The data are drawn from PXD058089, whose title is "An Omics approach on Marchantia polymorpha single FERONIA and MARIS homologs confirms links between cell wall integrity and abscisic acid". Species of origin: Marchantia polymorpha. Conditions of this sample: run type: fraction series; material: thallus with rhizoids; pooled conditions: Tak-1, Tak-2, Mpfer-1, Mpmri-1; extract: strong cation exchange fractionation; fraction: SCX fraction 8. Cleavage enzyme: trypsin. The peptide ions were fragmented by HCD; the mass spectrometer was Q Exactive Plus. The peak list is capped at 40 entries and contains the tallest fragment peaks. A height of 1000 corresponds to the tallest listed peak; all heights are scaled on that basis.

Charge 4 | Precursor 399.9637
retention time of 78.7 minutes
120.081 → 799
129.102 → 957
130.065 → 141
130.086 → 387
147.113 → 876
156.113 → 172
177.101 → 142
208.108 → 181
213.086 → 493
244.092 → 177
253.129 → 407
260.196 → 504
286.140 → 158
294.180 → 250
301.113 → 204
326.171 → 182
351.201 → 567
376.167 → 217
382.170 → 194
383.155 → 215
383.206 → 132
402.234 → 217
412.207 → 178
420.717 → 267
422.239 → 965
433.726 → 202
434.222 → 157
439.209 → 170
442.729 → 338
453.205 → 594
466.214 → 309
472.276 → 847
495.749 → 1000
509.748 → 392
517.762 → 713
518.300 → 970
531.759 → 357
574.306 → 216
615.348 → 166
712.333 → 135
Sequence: IKNEIDPTLIAGFK, carrying a calcium ion in place of two protons (+37.947 Da) at an undetermined site, 0.40
Ions assigned: {"imm. F": 120.08, "y1-H2O": 129.10, "y1-NH3": 130.09, "y1": 147.11, "y2": 294.18, "y3": 351.20, "b6²⁺": 376.17, "y4": 422.24, "b8-H2O²⁺": 466.21, "y5-NH3": 518.30, "b9²⁺": 531.76}